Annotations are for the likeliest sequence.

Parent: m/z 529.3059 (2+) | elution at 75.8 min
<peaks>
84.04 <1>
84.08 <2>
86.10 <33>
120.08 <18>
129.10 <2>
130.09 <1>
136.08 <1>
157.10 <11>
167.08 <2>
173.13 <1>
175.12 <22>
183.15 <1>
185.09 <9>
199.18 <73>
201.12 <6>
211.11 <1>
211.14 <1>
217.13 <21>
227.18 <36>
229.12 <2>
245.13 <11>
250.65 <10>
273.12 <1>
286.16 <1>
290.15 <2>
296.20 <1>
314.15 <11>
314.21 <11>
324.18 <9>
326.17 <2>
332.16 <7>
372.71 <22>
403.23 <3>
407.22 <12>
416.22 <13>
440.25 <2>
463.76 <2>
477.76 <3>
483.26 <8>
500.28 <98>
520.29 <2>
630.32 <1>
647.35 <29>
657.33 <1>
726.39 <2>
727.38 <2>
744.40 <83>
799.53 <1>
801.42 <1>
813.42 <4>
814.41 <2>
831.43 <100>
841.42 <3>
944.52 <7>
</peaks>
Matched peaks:
175.12 y(1) +R
290.15 y(2) +D
403.23 y(3) +I
500.28 y(4) +P
250.65 y(4)²⁺
647.35 y(5) +F
324.18 y(5)²⁺
744.40 y(6) +P
372.71 y(6)²⁺
831.43 y(7) +S
416.22 y(7)²⁺
944.52 y(8) +L
227.18 b(2) +LL
314.21 b(3) +S
273.12 y(2)-NH3
483.26 y(4)-NH3
630.32 y(5)-NH3
726.39 y(6)-H2O
727.38 y(6)-NH3
813.42 y(7)-H2O
814.41 y(7)-NH3
407.22 y(7)-H2O²⁺
463.76 y(8)-H2O²⁺
296.20 b(3)-H2O
199.18 a(2)
157.10 internal SP-CO
167.08 internal SP-H2O
173.13 internal LS-CO
183.15 internal PI-CO
185.09 internal SP
201.12 internal LS
211.14 internal PI
217.13 internal PF-CO
229.12 internal ID
245.13 internal PF
314.15 internal SPF-H2O
326.17 internal PID
332.16 internal SPF
86.10 Imm-L/I
120.08 Imm-F
Likeliest peptide: LLSPFPIDR
Certainty: 0.99
Formula: C50H80N12O13
Error: +0.4 ppm
Share of listed intensity explained: 97%
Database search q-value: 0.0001
From protein: Uncharacterized protein (KIW84_010008, A0A9D4YK10)
Protein positions: 272-280
Organism: Pisum sativum
Measured neutral mass: 1056.597 Da

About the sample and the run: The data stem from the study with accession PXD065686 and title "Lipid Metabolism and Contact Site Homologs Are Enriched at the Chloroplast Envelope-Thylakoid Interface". This sample is of Lathyrus oleraceus origin. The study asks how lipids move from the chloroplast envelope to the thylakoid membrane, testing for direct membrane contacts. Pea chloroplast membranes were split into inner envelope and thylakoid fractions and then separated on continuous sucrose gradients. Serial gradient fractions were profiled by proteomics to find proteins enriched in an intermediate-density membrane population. Sample details: material: chloroplast membrane fraction; extract: sucrose gradient membrane fraction, in-gel tryptic digest. The proteins had been digested by trypsin. Measurements were performed with Orbitrap Eclipse as the instrument.